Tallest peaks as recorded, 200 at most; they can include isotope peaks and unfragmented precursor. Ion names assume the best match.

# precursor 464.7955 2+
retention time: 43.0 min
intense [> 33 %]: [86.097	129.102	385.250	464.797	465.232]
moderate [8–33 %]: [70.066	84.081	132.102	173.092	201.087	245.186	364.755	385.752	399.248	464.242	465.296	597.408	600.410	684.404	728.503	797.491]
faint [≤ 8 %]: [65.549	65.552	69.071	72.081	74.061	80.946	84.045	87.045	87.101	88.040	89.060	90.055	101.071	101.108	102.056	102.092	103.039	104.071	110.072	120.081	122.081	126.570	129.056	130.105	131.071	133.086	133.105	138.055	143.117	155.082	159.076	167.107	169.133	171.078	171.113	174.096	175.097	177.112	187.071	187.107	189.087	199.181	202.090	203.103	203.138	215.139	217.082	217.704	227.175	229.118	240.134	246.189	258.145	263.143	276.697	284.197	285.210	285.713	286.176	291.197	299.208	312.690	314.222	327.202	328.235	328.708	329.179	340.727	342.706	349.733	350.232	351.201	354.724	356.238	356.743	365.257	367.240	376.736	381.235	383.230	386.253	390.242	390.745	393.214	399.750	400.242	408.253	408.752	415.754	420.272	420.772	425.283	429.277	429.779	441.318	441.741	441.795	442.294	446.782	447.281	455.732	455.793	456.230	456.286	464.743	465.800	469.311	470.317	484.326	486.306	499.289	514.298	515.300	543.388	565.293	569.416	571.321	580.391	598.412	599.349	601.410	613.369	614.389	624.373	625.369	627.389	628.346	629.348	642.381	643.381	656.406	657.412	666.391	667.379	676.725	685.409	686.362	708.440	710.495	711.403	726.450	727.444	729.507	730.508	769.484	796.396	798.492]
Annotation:
132.10,y1
245.19,y2
543.39,y5
600.41,y6
728.50,y7
364.76,y7²⁺
429.28,y8²⁺
201.09,b2
329.18,b3
514.30,b5
571.32,b6
684.40,b7
342.71,b7²⁺
797.49,b8
399.25,b8²⁺
227.18,y2-H2O
356.24,y7-NH3²⁺
420.27,y8-H2O²⁺
666.39,b7-H2O
667.38,b7-NH3
390.24,b8-H2O²⁺
173.09,a2
486.31,a5
656.41,a7
455.79,precursor-H2O²⁺
456.29,precursor-NH3²⁺
464.80,precursor²⁺
143.12,int(GL-CO)
171.11,int(GL)
240.13,int(EK-H2O)
258.15,int(EK)
284.20,int(GLI)
299.21,int(KGL)
314.22,int(KGK)
84.05,imm E-H2O
84.08,imm K-NH3
86.10,imm L/I
101.11,imm K
102.06,imm E
87.10,imm L/I iso1
133.11,y1 iso1
174.10,a2 iso1
202.09,b2 iso1
246.19,y2 iso1
356.74,y7-NH3²⁺ iso1
365.26,y7²⁺ iso1
390.75,b8-H2O²⁺ iso1
399.75,b8²⁺ iso1
420.77,y8-H2O²⁺ iso1
429.78,y8²⁺ iso1
465.30,precursor²⁺ iso1
465.80,precursor²⁺ iso2
515.30,b5 iso1
601.41,y6 iso1
657.41,a7 iso1
685.41,b7 iso1
729.51,y7 iso1
730.51,y7 iso2
798.49,b8 iso1
Potential peptides:
  AEKGKGLIL (confident)
Modified residues: none; Formula: C42H77N11O12; Theoretical neutral mass: 927.5753 Da; Precursor mass error: +1.2 ppm; Intensity explained: 52%; Backbone bonds with an ion: 8 of 8; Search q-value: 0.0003; Measured neutral mass: 927.576 Da; Residues the ladder does not order: none

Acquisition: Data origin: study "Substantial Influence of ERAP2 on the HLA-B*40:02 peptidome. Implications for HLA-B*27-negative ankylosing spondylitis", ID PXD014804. The analysed material came from Homo sapiens. HLA class I peptides immunopurified from 1x10^9 cells with W6/32 antibody, eluted with 1% TFA, 5 kDa filtered; Reprosil C18-Aqua capillary column, 180 min 7-40% acetonitrile gradient, Q Exactive Plus data-dependent MS/MS. Sample details: strain: HMy2.C1R transfected with HLA-B*40:02; material: B lymphoblastoid cells; extract: HLA class I-bound peptides (W6/32 immunoaffinity, acid elution). There was no protease digestion in this experiment. The data were collected using HCD fragmentation.